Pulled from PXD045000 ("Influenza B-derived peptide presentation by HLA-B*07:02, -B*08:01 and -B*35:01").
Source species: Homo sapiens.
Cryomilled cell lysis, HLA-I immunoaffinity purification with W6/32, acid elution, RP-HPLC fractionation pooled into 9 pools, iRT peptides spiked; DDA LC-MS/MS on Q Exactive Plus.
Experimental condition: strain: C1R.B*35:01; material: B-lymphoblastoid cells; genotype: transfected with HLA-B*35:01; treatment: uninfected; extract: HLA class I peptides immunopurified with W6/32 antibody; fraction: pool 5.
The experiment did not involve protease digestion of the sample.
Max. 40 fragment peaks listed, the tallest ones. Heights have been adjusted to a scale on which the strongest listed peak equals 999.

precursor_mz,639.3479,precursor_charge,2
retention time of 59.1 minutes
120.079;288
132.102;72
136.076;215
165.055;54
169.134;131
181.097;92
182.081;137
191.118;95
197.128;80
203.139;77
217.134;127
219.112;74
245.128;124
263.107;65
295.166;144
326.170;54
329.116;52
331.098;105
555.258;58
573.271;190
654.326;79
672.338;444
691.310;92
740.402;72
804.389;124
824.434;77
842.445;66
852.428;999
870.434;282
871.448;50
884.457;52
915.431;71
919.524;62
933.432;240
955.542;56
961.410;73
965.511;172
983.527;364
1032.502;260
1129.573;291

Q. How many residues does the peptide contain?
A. Residue count: 11.

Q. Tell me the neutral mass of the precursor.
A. It comes to 1276.681 Da, via (m/z − 1.00728) × 2.

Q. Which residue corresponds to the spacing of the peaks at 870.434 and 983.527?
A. Peak-to-peak difference 113.093; matches leucine or isoleucine (L/I), residue mass 113.084.

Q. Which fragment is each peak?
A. 182.081 -> y1 | 295.166 -> y2 | 197.128 -> b2 | 672.338 -> b6 | 870.434 -> b8 | 983.527 -> b9 | 654.326 -> b6-H2O | 852.428 -> b8-H2O | 919.524 -> b9-CH4SO | 965.511 -> b9-H2O | 169.134 -> a2 | 842.445 -> a8 | 573.271 -> int PVM[+15.9949]TQ | 136.076 -> imm(Y)

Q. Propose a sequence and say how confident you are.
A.
#1 VPVM[+15.9949]TQPTLIY [almost certain]

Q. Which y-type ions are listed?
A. y1 and y2.

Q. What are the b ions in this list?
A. b2, b6, b8 and b9.

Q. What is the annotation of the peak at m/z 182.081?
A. m/z 182.081: y1, the last residue (Y), charge 1+.

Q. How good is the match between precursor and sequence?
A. By calculation the m/z is 639.3441, which means an error of +5.9 ppm.